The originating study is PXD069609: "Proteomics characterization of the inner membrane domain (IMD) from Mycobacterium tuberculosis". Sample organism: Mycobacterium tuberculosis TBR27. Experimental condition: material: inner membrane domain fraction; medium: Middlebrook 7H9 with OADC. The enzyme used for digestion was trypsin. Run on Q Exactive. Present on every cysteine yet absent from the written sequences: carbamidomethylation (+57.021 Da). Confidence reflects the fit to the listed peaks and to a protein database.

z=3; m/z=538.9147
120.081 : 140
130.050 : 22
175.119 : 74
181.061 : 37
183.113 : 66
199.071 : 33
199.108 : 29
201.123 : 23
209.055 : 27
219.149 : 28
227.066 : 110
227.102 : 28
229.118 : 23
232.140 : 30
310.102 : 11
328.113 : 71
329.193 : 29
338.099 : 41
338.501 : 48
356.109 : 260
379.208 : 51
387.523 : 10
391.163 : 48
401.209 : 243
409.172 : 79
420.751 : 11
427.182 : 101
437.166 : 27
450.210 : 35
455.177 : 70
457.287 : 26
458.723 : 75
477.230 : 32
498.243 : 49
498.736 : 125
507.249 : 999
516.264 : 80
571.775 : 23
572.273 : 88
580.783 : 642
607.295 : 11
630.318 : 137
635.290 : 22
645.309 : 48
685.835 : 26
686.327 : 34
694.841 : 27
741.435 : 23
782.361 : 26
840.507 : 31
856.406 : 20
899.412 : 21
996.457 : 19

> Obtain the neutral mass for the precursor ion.
1613.722 Da [(m/z − 1.00728) × 3].

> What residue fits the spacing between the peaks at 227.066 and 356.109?
It works out to 129.043, which fits glutamate (E) (residue mass 129.043).

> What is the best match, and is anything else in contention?
[Gln->pyro-Glu]-QDEVFPDREHFGR, 99%

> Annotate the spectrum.
507.249 -> y8++, 580.783 -> y9++, 356.109 -> b3+, 401.209 -> y6++, 120.081 -> immonium F, 630.318 -> y10++, 498.736 -> y8-NH3++, 227.066 -> b2+, 427.182 -> a4+, 572.273 -> y9-NH3++, 516.264 -> y4+, 458.723 -> y7++, 175.119 -> y1+, 328.113 -> a3+, 455.177 -> b4+, 379.208 -> y3+, 498.243 -> y8-H2O++, 645.309 -> y5+, 338.099 -> b3-H2O+, 450.210 -> y7-NH3++, 686.327 -> y11-NH3++, 199.071 -> a2+, 232.140 -> y2+, 209.055 -> b2-H2O+, 694.841 -> y11++, 437.166 -> b4-H2O+, 782.361 -> int PDREHF, 685.835 -> y11-H2O++, 229.118 -> int EV, 571.775 -> y9-H2O++, 201.123 -> int EV-CO, 635.290 -> int PDREH, 899.412 -> y7-NH3+, 996.457 -> y8-NH3+

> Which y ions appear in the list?
y1, y2, y3, y4, y5, y6, y7, y8, y9, y10 and y11.